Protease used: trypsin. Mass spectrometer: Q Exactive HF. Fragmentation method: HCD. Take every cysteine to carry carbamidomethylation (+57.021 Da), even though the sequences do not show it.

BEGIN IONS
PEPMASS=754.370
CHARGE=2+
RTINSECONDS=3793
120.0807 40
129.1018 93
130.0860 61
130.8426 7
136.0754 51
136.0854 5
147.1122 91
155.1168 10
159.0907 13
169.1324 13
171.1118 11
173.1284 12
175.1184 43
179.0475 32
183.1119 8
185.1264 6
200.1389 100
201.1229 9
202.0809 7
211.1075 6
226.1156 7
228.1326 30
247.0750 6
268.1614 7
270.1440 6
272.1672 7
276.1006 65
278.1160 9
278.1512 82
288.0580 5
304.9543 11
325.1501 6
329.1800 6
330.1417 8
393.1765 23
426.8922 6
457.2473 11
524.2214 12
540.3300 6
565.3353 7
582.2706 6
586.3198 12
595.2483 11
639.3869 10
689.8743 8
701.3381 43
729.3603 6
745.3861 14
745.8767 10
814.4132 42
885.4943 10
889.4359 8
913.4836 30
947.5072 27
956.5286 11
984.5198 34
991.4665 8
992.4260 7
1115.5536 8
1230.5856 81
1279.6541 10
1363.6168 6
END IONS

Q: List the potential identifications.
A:
- RGVGAMEIVAMDMK - 99%

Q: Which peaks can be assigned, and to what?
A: 129.1018 [y1-H2O] | 147.1122 [y1] | 278.1512 [y2] | 1230.5856 [b12] | 130.0860 [y1-NH3] | 701.3381 [b7] | 814.4132 [b8] | 984.5198 [b10] | 913.4836 [b9] | 228.1326 [internal-VGA] | 393.1765 [y3] | 524.2214 [y4] | 595.2483 [y5] | 956.5286 [a10] | 457.2473 [b9++] | 171.1118 [internal-VA] | 885.4943 [a9] | 1115.5536 [b11]

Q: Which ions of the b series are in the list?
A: b7, b8, b9, b10, b11 and b12.

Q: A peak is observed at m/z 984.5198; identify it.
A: Assignment for m/z 984.5198: b10, i.e. the first 10 residues (RGVGAMEIVA), charge 1+.

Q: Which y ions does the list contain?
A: y1, y2, y3, y4 and y5.

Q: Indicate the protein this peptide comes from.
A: Protein strawberry notch homolog 2 (Sbno2, Q7TNB8), residues 453 to 466; number of other genes with the same peptide: 1.